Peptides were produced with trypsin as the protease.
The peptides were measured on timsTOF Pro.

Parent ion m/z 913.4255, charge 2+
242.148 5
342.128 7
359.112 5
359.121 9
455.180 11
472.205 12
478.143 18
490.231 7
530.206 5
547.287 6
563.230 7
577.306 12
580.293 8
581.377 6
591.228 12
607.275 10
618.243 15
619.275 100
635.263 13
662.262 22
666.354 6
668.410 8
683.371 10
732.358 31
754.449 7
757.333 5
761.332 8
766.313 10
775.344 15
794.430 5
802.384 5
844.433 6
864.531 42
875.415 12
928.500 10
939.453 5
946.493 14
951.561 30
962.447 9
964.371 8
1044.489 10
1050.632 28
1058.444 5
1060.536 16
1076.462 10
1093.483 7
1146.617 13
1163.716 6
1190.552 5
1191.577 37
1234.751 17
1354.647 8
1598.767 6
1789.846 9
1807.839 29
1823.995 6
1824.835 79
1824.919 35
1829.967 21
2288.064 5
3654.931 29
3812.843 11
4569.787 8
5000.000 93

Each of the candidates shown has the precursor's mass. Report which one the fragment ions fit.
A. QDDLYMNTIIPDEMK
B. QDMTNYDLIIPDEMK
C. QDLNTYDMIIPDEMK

The answer is A, QDDLYMNTIIPDEMK. Matched b and y ions by option: 10 for A, 2 for B and 2 for C.

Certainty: 99%
Assigned peaks: 342.128 = int(PDE), 359.121 = b3, 455.180 = b4-NH3, 472.205 = b4, 607.275 = a5, 618.243 = b5-NH3, 619.275 = y5, 635.263 = b5, 732.358 = y6, 766.313 = b6, 946.493 = y8, 964.371 = b8-NH3, 1060.536 = y9, 1076.462 = b9-H2O, 1190.552 = b10-NH3, 1191.577 = y10, 1354.647 = y11